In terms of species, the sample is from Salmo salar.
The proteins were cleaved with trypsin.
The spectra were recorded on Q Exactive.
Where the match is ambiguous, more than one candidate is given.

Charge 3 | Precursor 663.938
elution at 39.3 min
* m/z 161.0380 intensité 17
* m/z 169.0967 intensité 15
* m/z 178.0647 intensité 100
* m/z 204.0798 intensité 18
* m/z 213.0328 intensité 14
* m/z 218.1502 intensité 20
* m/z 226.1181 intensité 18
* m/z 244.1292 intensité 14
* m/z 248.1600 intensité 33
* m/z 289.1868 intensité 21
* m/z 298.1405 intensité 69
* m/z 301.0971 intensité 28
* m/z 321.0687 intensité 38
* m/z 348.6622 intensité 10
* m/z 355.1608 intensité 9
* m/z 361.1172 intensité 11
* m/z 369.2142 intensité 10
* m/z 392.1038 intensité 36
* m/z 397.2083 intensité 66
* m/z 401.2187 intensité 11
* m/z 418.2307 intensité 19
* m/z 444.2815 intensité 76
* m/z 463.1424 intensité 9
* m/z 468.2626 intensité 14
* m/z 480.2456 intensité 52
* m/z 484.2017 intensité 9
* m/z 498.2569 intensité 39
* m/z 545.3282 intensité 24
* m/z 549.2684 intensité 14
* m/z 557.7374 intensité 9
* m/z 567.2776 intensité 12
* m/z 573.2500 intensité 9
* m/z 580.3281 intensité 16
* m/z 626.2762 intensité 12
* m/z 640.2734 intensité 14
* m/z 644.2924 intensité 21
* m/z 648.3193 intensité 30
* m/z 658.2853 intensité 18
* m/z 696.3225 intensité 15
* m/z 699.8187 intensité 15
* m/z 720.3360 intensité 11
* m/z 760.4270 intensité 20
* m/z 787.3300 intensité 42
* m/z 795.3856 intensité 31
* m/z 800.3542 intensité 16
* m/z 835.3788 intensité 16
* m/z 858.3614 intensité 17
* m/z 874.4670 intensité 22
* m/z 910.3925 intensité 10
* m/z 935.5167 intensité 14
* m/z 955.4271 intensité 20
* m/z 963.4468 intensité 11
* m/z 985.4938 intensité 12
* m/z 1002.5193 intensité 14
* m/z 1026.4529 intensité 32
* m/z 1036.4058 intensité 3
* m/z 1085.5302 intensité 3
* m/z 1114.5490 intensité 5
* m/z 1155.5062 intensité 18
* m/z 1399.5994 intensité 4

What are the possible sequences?
  C(cam)C(cam)AAEDKEAC(cam)FTEEAAK, probability 99%

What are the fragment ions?
| m/z | ion |
|---|---|
| 218.1502 | y2 |
| 289.1868 | y3 |
| 321.0687 | b2 |
| 361.1172 | internal-EAC(cam) |
| 392.1038 | b3 |
| 418.2307 | y4 |
| 463.1424 | b4 |
| 648.3193 | y6 |
| 699.8187 | y12^2+ |
| 795.3856 | y7 |
| 835.3788 | y15^2+ |
| 955.4271 | y8 |
| 1026.4529 | y9 |
| 1155.5062 | y10 |

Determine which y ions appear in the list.
y2, y3, y4, y6, y7, y8, y9, y10, y12 and y15.

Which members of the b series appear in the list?
b2, b3 and b4.

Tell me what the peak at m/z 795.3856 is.
Assignment for m/z 795.3856: y7, i.e. the last 7 residues (FTEEAAK), charge 1+.